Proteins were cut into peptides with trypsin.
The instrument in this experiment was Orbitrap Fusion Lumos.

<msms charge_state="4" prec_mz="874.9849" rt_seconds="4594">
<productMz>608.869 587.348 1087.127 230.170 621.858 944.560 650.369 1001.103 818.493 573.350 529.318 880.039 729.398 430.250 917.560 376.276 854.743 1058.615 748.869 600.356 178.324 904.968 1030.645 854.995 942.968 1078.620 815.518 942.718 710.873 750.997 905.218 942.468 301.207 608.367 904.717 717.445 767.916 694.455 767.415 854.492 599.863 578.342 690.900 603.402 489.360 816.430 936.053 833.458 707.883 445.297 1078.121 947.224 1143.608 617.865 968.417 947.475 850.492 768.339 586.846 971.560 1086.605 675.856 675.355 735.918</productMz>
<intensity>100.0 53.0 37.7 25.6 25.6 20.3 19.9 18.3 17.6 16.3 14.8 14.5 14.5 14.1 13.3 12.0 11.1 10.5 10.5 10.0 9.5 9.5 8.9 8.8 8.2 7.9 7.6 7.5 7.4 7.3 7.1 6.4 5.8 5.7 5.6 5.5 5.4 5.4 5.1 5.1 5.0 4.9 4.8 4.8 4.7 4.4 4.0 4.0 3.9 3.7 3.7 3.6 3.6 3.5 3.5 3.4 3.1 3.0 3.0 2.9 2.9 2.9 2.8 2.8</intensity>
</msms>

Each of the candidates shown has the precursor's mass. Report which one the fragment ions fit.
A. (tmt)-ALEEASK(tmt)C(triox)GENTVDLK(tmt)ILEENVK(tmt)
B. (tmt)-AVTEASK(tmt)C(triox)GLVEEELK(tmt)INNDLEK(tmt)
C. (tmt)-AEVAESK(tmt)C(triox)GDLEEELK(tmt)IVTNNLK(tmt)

Best fit: C
The b and y ion matches total 2 for A, 3 for B and 23 for C.

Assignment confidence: 0.85
Peak identities:
| m/z | ion |
|---|---|
| 230.170 | whole tag |
| 301.207 | b1 |
| 376.276 | y1 |
| 430.250 | b2 |
| 445.297 | int. SK(tmt) |
| 489.360 | y2 |
| 529.318 | b3 |
| 578.342 | b7-H2O++ |
| 587.348 | b7++ |
| 600.356 | b4 |
| 603.402 | y3 |
| 694.455 | y8++ |
| 717.445 | y4 |
| 729.398 | b5 |
| 748.869 | b10++ |
| 750.997 | y9++ |
| 815.518 | y10++ |
| 816.430 | b6 |
| 818.493 | y5 |
| 880.039 | y11++ |
| 917.560 | y6 |
| 936.053 | y12-NH3++ |
| 944.560 | y12++ |
| 1001.103 | y13++ |
| 1030.645 | y7 |
| 1058.615 | y14++ |
| 1078.121 | y15-H2O++ |
| 1078.620 | y15-NH3++ |
| 1087.127 | y15++ |